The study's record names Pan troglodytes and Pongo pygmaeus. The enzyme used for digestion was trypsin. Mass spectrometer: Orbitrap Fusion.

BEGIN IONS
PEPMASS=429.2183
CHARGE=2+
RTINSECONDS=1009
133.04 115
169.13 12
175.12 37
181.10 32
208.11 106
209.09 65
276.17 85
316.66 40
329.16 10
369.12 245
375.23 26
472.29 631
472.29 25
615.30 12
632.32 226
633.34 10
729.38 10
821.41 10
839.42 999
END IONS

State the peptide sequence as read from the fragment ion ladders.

Precursor m/z 429.2183 at 2+ works out to 856.422 Da neutral mass.

y ions, from the C-terminus, starting at water plus a proton (19.018):
y1 175.12: +156.10 = R
y2 276.17: +101.05 = T
y3 375.23: +99.06 = V
y4 472.29: +97.06 = P
y5 632.32: +160.03 = C(+57.02)
y6 729.38: +97.06 = P
What remains between the final y ion and the whole peptide (MH+)? 128.05 = Q

Peptide matched to the spectrum: QPC[Carbamidomethyl]PVTR, computed mass 856.423 Da.

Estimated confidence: 99%
Peak assignments: 175.12 [y1] | 276.17 [y2] | 375.23 [y3] | 472.29 [y4] | 632.32 [y5] | 316.66 [y5^2] | 729.38 [y6] | 615.30 [y5-17] | 208.11 [b2-18] | 209.09 [b2-17] | 369.12 [b3-17] | 133.04 [C(cam) immonium]